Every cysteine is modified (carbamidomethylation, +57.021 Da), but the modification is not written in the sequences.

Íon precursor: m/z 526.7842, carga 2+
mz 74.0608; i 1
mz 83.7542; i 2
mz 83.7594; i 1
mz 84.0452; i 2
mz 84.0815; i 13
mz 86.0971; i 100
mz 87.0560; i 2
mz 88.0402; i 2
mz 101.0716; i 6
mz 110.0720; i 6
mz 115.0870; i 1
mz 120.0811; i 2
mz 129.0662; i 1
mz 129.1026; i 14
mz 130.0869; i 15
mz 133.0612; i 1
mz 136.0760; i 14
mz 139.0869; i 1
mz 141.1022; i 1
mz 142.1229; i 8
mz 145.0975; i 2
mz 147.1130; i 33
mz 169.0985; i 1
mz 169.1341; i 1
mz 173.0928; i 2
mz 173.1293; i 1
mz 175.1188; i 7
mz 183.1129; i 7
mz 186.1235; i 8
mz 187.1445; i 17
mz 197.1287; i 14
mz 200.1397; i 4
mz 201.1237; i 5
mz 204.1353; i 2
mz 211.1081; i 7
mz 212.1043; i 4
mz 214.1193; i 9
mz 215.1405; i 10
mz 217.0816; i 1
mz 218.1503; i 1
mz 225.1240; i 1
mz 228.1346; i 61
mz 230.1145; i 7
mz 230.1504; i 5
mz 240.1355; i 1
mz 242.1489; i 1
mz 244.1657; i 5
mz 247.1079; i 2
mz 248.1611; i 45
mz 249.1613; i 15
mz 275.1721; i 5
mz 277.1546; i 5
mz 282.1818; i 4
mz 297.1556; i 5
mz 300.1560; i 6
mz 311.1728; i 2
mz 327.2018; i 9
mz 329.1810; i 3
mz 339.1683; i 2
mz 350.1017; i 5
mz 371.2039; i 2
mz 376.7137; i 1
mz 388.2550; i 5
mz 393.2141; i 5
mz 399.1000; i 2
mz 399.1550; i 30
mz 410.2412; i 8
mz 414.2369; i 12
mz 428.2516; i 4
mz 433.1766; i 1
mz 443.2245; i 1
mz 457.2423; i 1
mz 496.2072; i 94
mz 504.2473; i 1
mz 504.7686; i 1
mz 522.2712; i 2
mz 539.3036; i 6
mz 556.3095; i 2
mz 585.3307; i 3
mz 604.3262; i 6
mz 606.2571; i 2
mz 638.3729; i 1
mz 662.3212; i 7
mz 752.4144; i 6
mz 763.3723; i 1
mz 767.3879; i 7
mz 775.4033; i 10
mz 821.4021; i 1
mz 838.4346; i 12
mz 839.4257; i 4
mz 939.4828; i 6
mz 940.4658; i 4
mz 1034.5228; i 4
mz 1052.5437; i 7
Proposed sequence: ITAYSEIQK (99%)
Chemical formula: C47H77N11O16
Theoretical neutral mass: 1051.5550 Da
Error: -1.1 ppm
Intensity explained: 36%
Source protein: DJ-1/PfpI domain-containing protein (SMACR_00892, A0A8S8ZPG9)
Organism: Sordaria macrospora
Peptide ends: one end was not made by the enzyme
Peak annotations: 74.0608: immonium T | 84.0452: immonium E-H2O | 84.0815: immonium K-NH3 | 86.0971: immonium L/I | 101.0716: immonium Q | 129.1026: y1-H2O+ | 130.0869: y1-NH3+ | 136.0760: immonium Y | 147.1130: y1+ | 187.1445: a2+ | 197.1287: b2-H2O+ | 215.1405: b2+ | 275.1721: y2+ | 388.2550: y3+ | 604.3262: y5+ | 767.3879: y6+ | 821.4021: y7-NH3+ | 838.4346: y7+ | 939.4828: y8+

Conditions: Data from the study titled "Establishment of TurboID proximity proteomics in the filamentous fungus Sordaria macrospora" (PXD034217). The sample derives from Sordaria macrospora. The sample: material: mycelium; medium: Sordaria Westergaard's medium with 50 nM biotin and 40 mg/L arginine; time: 4 days growth; treatment: biotin boost 10 µM, 30 min; extract: biotin affinity purification (Strep-Tactin). Enzymatic digestion was performed using trypsin. Instrument for these spectra: Q Exactive HF. Fragment peaks have been charge-reduced to 1+ wherever their charge could be determined.